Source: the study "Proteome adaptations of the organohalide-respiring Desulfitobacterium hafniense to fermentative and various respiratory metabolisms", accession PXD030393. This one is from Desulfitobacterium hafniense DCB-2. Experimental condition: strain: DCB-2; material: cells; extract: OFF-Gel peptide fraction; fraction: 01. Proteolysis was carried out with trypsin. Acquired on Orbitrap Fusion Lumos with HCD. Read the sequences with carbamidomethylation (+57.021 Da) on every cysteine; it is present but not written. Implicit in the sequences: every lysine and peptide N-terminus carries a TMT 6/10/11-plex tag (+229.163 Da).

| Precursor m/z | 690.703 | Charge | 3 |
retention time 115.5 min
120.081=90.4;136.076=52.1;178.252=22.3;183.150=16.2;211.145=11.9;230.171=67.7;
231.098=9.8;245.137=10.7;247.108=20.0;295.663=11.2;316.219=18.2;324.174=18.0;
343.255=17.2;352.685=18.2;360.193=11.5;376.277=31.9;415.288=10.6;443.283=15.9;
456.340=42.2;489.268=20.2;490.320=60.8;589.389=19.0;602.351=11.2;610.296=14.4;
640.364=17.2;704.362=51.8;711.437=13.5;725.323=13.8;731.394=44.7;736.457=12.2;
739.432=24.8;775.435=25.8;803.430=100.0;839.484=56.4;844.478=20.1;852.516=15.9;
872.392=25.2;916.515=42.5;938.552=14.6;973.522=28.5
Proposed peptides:
1. ILPNGDVFLFDNGTYR (0.90)
PTMs: only the fixed ones | Theoretical neutral mass: 2069.0785 Da | Matched intensity: 35% | Bond coverage: 7 of 15 | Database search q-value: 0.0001 | Protein match: Arylsulfotransferase (Dhaf_0171, B8FZF6) | Protein's organism: Desulfitobacterium hafniense | Measured neutral mass: 2069.087 Da | Order taken from the database: P3-D6, F8-L9, N12-R16
Matched peaks:
120.081,imm(F)
136.076,imm(Y)
230.171,whole tag
343.255,b1
456.340,b2
610.296,y5
725.323,y6
839.484,b6
872.392,y7
938.552,b7